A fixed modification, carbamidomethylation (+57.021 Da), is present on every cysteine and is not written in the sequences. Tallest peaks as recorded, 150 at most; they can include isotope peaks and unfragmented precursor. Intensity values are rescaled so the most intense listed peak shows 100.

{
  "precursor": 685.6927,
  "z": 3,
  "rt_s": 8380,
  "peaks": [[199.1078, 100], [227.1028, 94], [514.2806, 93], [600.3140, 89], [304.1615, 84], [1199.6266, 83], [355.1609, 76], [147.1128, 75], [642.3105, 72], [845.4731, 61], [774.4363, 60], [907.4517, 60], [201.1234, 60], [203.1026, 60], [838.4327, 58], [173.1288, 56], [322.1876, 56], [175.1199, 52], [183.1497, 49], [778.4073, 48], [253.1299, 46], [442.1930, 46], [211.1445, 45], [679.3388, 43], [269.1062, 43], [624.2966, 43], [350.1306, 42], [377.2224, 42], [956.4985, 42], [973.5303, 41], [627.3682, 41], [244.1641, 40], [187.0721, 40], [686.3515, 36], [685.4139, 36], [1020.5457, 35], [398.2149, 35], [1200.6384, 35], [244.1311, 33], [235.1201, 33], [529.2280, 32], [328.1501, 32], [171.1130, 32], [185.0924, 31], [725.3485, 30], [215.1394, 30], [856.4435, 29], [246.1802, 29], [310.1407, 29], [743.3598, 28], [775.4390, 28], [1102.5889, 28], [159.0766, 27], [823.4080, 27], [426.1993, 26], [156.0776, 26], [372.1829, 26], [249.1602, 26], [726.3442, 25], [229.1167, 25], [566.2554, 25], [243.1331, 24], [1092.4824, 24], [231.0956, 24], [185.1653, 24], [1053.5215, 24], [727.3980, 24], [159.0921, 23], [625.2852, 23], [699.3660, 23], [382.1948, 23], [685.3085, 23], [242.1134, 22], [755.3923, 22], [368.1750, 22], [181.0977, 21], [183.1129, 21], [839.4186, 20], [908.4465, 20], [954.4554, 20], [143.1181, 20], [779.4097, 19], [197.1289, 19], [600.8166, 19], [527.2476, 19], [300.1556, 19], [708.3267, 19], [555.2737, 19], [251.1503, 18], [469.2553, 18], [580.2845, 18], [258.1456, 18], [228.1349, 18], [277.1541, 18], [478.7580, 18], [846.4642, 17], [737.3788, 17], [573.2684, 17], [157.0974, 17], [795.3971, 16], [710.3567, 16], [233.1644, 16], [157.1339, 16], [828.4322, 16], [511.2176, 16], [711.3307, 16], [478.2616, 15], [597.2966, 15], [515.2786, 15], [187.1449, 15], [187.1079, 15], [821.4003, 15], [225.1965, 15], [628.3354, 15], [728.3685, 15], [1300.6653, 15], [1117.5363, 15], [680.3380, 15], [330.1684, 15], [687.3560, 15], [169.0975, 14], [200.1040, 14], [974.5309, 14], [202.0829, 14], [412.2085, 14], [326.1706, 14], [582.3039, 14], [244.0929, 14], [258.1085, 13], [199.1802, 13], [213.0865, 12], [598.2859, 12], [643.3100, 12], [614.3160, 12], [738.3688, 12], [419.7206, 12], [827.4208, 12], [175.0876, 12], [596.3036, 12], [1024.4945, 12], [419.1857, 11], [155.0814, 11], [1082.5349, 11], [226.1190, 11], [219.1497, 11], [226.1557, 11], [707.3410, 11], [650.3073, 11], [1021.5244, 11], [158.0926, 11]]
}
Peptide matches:
1) LPTENSLTPEQAFIHMVK: 98%
Modified residues: none
Elemental formula: C92H147N23O28S
Monoisotopic mass: 2054.0507 Da
Precursor error: +2.7 ppm
Matched intensity: 38%
Bonds covered: 13 of 17
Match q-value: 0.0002
Protein match: Amino acid transporter transmembrane domain-containing protein (slc-36.1, O45936)
Location: 43-60
Species: Caenorhabditis elegans
Observed mass: 2054.056 Da
Order not fixed by the main ion series: L1-P2, T3-N5, P9-E10
Assignments:
  514.2806 y4
  600.3140 y10²⁺
  1199.6266 y10
  355.1609 internal PEQ
  147.1128 y1
  642.3105 b6
  845.4731 y7
  774.4363 y6
  838.4327 b8-H2O
  183.1497 a2
  442.1930 internal PTEN
  211.1445 b2
  624.2966 b6-H2O
  377.2224 y3
  956.4985 y8-NH3
  973.5303 y8
  627.3682 y5
  686.3515 internal PEQAFI
  1200.6384 y10 M+1
  529.2280 internal PTENS
  328.1501 internal PTE
  856.4435 b8
  246.1802 y2
  310.1407 internal PTE-H2O
  775.4390 y6 M+1
  426.1993 internal PEQA
  727.3980 a7
  625.2852 b6-NH3
  755.3923 b7
  368.1750 internal HMV
  839.4186 b8-NH3
  600.8166 y10²⁺ M+1
  555.2737 b5
  469.2553 internal AFIH
  478.7580 y8-NH3²⁺
  737.3788 b7-H2O
  573.2684 internal PEQAF
  1300.6653 y11
  687.3560 internal PEQAFI M+1
  974.5309 y8 M+1
  643.3100 b6 M+1
  614.3160 a6
  738.3688 b7-NH3
  1082.5349 b10

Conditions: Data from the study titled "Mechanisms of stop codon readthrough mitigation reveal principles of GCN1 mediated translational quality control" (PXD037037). The study covers Caenorhabditis elegans and Homo sapiens. enzyme=trypsin. The instrument in this experiment was Q Exactive HF; ions were fragmented by HCD.